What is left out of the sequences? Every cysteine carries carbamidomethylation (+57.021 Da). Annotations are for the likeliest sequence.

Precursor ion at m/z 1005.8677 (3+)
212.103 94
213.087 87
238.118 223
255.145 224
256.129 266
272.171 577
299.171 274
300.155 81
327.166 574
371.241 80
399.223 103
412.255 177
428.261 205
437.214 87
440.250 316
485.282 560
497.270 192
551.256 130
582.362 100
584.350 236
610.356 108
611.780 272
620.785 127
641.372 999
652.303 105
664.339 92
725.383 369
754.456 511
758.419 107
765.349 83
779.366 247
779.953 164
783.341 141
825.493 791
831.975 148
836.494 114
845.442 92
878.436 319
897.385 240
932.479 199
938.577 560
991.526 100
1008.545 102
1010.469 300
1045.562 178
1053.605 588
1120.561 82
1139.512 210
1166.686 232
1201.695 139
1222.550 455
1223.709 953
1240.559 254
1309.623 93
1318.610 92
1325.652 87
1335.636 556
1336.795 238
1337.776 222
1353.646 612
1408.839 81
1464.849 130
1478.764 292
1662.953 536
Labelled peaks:
- y2 +PR, 272.171
- y3 +V, 371.241
- y4 +G, 428.261
- y5 +G, 485.282
- y6 +V, 584.350
- y7 +G, 641.372
- y8 +L, 754.456
- y9 +A, 825.493
- y10 +I, 938.577
- y11 +D, 1053.605
- y12 +L, 1166.686
- y13 +G, 1223.709
- y14 +L, 1336.795
- y16 +GA, 1464.849
- y18 +PT, 1662.953
- y18^2, 831.975
- b3 +LGE, 300.155
- b6 +NTH, 652.303
- b7 +M, 783.341
- b8 +N, 897.385
- b9 +I, 1010.469
- b10 +E, 1139.512
- b11 +T, 1240.559
- b11^2, 620.785
- b12 +I, 1353.646
- y2-NH3, 255.145
- b11-H2O, 1222.550
- b11-H2O^2, 611.780
- b12-H2O, 1335.636
- a12, 1325.652
- internal PTG-H2O, 238.118
- internal PTG, 256.129
- internal GALG, 299.171
- internal PTGA, 327.166
- internal LGLD, 399.223
- internal PTGAL, 440.250
- internal PTGALG, 497.270
Ranking:
1. LGENTHMNIETIPTGALGLDIALGVGGVPR [almost certain]
Modified residues: none; Monoisotopic mass: 3014.5859 Da; Precursor error: -1.5 ppm; Cleavages seen: 22 of 29; Source protein: Protein RecA (recA, A3DEA3); Residues: 27-56; Taxon: Acetivibrio thermocellus; Order not fixed by the main ion series: L1-E3, N4-H6, P13-T14, G15-A16, P29-R30

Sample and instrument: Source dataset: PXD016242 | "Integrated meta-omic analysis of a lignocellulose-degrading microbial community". Experimental condition: organism: SEM1b microbial consortium (Ruminiclostridium thermocellum, Coprothermobacter proteolyticus, Methanothermobacter thermautotrophicus and others); material: cells from culture; medium: spruce cellulose medium; time: 13 h. Protease for the digest: trypsin. Recorded with HCD fragmentation (instrument: Q Exactive).